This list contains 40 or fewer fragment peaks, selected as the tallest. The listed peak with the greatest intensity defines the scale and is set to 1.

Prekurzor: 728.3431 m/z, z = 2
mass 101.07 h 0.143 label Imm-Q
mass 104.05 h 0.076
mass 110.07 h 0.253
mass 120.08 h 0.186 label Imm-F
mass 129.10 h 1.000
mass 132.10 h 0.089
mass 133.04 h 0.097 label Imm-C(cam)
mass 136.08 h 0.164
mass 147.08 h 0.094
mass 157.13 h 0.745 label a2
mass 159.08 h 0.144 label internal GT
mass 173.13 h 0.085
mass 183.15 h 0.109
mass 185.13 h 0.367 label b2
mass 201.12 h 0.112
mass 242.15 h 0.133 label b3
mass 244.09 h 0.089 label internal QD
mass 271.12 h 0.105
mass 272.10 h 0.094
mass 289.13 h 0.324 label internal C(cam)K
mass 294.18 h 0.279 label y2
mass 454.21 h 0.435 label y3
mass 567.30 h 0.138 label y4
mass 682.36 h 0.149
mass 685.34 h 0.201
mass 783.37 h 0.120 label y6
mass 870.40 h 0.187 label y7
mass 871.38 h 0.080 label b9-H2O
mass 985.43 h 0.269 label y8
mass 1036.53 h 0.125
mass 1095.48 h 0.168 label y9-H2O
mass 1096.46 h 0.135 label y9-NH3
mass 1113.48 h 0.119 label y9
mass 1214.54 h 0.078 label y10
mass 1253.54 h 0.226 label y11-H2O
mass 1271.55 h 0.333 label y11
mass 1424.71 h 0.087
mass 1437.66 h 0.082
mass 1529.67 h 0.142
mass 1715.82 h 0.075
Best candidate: ALGTQDSTDIC(cam)KF
Probability correct: 99%
PTMs: carbamidomethylation on C11
Elemental formula: C61H98N16O23S
Matched intensity: 61%
Bond coverage: 9 of 12
Source protein: Sorting nexin-6 (Snx6, Q6P8X1)
Species: Mus musculus
Neutral mass: 1454.672 Da

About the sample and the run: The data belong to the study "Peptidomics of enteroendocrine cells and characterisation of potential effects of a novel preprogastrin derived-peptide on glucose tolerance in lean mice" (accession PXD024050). The sample is from Mus musculus. Peptides analyzed as is, no protease digest. Instrument for these spectra: Q Exactive.